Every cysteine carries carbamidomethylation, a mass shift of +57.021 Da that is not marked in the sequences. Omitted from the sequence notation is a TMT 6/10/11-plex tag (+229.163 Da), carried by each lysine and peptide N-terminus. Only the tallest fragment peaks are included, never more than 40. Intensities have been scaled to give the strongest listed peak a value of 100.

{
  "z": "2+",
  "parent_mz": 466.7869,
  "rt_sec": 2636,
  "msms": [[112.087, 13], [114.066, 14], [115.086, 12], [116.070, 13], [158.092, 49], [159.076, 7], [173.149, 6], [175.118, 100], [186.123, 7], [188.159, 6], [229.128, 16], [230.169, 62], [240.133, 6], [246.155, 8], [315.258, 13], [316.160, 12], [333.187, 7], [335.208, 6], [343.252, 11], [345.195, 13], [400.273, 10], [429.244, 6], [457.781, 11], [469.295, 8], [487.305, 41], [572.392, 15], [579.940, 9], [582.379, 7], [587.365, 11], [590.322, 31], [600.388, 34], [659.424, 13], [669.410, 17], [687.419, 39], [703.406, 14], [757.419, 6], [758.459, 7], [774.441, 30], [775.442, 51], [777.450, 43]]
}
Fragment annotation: 175.118 y1 +R, 246.155 y2 +A, 333.187 y3 +S, 590.322 y6 +GSL, 343.252 b1 +L, 400.273 b2 +G, 487.305 b3 +S, 600.388 b4 +L, 687.419 b5 +S, 758.459 b6 +A, 158.092 y1-NH3, 229.128 y2-NH3, 316.160 y3-NH3, 429.244 y4-NH3, 469.295 b3-H2O, 582.379 b4-H2O, 669.410 b5-H2O, 315.258 a1, 572.392 a4, 659.424 a5, 457.781 parent-H2O^2+, 159.076 internal SA, 112.087 imm R-NH3, 230.169 cleaved tag
Peptide matches:
#1 LGSLSAR	0.98
Theoretical neutral mass: 931.5654 Da; Matched intensity: 69%; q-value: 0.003; Precursor neutral mass: 931.559 Da

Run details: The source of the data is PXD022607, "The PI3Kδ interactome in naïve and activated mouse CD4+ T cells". Sample: Mus musculus. Sample details: material: CD4+ T cell blasts; extract: streptavidin affinity purification; mixed: p110δ-AviTag vs control pull-down, unstimulated vs TCR-stimulated. Digestion was done with trypsin. The fragmentation method was HCD, and the measurements were made on Q Exactive Plus.